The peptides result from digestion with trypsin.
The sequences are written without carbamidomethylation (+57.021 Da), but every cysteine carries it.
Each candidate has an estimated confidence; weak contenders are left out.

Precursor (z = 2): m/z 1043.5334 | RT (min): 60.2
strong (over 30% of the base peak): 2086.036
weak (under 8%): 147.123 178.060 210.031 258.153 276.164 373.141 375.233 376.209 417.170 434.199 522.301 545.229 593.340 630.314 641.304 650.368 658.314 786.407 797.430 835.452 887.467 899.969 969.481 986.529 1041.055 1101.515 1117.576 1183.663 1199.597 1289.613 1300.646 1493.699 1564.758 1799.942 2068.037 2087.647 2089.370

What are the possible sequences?
ATDEQLKTVMGDFGAFVEK
How sure: secure, 99%

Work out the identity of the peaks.
258.153: y2-H2O
276.164: y2
373.141: internal DEQ
375.233: y3
417.170: b4
522.301: y4
545.229: b5
593.340: y5
630.314: a6
650.368: y6
658.314: b6
786.407: b7
797.430: y7
835.452: y15²⁺
887.467: b8
899.969: y16²⁺
969.481: y9
986.529: b9
1117.576: b10
1199.597: y11
1289.613: b12
1300.646: y12
1493.699: b14
1564.758: b15
2086.036: prec

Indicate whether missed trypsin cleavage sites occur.
Number missed: 1, directly after K7.